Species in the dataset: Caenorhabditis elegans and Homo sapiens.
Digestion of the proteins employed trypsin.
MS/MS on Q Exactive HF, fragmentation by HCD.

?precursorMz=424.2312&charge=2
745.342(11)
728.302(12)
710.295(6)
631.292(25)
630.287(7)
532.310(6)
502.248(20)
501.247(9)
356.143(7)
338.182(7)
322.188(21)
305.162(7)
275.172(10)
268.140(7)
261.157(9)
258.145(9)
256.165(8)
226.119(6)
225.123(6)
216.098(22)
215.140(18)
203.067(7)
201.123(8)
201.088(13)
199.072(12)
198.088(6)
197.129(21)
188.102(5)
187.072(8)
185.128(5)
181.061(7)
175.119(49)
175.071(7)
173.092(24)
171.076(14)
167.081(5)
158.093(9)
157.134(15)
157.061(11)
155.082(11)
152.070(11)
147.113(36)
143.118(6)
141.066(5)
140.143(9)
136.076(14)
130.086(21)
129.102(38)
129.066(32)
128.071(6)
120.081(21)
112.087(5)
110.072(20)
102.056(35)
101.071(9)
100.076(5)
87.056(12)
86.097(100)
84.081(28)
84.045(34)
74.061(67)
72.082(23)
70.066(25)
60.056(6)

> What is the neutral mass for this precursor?
846.448 Da, the result of (m/z minus 1.00728) times 2.

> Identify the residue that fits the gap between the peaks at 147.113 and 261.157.
The gap amounts to 114.044; the matching residue is asparagine (N) at residue mass 114.043.

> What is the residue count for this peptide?
The peptide is 8 residues long.

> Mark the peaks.
y1 +K 147.11 | y2 +N 261.16 | y5 +TGL 532.31 | b2 +SD 203.07 | y1-H2O 129.10 | y1-NH3 130.09 | y5-NH3++ 258.15 | a2 175.07 | imm T 74.06 | imm K-NH3 84.08 | imm L/I 86.10 | imm N 87.06

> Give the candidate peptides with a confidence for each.
#1 SDITGLNK [0.95]